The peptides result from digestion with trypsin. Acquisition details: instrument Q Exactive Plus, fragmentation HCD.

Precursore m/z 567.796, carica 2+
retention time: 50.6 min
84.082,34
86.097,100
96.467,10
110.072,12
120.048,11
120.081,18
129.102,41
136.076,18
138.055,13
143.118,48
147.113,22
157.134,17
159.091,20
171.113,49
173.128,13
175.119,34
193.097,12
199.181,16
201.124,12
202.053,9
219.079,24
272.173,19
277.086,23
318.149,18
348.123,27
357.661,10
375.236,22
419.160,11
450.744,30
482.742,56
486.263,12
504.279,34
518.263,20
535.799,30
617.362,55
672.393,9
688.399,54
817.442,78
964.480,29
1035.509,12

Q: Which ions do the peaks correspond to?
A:
175.119 → y1
375.236 → y3
504.279 → y4
617.362 → y5
688.399 → y6
817.442 → y7
964.480 → y8
482.742 → y8++
1035.509 → y9
518.263 → y9++
171.113 → b2
318.149 → b3
486.263 → y4-H2O
450.744 → y8-CH4SO++
143.118 → a2
535.799 → precursor-CH4SO++
173.128 → int SI-CO
201.124 → int SI
219.079 → int AM(+15.99)
277.086 → int M(+15.99)E
348.123 → int AM(+15.99)E
419.160 → int AM(+15.99)EA
86.097 → L/I immonium

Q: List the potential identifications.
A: VAM(+15.99)EAIESIR
Conf.: firm

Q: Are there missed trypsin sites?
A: No, none.